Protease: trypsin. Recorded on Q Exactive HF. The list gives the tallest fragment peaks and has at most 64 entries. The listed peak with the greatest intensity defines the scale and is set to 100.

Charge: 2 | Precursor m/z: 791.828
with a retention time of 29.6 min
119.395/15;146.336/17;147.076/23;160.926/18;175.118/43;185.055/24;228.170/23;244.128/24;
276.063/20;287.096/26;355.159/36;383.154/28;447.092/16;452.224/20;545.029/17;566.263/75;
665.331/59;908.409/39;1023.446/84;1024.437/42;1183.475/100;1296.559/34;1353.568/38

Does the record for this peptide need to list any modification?
Reportable modification: yes; carbamidomethylation on C5.

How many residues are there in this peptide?
A total of 13 residues.

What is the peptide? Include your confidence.
NDGLC[Carbamidomethyl]DDQVNNYR (almost certain, 99%)

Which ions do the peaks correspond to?
175.118: y(1), 452.224: y(3), 566.263: y(4), 665.331: y(5), 908.409: y(7), 1023.446: y(8), 1183.475: y(9), 1296.559: y(10), 1353.568: y(11), 287.096: b(3), 383.154: b(4)-NH3, 276.063: internal C[Carbamidomethyl]D